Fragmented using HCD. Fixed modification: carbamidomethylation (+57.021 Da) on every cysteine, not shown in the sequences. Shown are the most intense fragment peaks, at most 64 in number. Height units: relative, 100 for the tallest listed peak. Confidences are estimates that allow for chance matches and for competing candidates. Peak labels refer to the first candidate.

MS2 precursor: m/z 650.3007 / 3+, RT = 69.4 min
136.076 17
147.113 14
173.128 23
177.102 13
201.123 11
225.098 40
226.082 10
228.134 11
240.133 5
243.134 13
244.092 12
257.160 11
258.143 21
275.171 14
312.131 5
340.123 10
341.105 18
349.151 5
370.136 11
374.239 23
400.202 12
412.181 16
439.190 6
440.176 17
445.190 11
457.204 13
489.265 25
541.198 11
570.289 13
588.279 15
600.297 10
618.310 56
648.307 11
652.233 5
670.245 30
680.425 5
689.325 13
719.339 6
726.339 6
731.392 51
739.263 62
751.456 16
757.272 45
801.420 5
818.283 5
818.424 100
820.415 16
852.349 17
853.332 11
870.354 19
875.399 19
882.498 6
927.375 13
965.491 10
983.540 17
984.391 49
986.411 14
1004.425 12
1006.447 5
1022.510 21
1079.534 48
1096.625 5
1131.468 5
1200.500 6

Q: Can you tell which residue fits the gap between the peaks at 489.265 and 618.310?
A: Subtraction gives 129.045, which matches the residue mass of glutamate (E) (129.043).

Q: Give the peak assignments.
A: y1 (147.11), internal SL-CO (173.13), internal SL (201.12), b2 (225.10), internal NE-H2O (226.08), internal VQ (228.13), internal IE (243.13), internal NE (244.09), y2-H2O (257.16), y2-NH3 (258.14), y2 (275.17), b3 (312.13), internal HSD (340.12), internal GGFS (349.15), b7-H2O²⁺ (370.14), y3 (374.24), internal SIED (445.19), y4 (489.27), b5 (541.20), y5-H2O (600.30), y5 (618.31), b6-H2O (652.23), b6 (670.25), y6 (731.39), b7-H2O (739.26), b7 (757.27), y7 (818.42), b8-H2O (852.35), b8-NH3 (853.33), b8 (870.35), b9 (927.38), y8 (965.49), b10 (984.39), y9 (1022.51), y10 (1079.53), b11 (1131.47)

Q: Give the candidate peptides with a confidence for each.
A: SHSDNESLGGFSIEDVQK
Estimated probability: 99%

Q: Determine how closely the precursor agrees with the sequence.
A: m/z calculated: 650.3009. Resulting error: -0.4 ppm.

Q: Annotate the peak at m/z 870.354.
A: That peak, m/z 870.354, is b8: the first 8 residues (SHSDNESL), charge 1+.

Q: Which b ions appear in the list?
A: b2, b3, b5, b6, b7, b8, b9, b10 and b11.

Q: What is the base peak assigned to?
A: The peak at m/z 818.424 is assigned to y7, which represents the last 7 residues (SIEDVQK), charge 1+.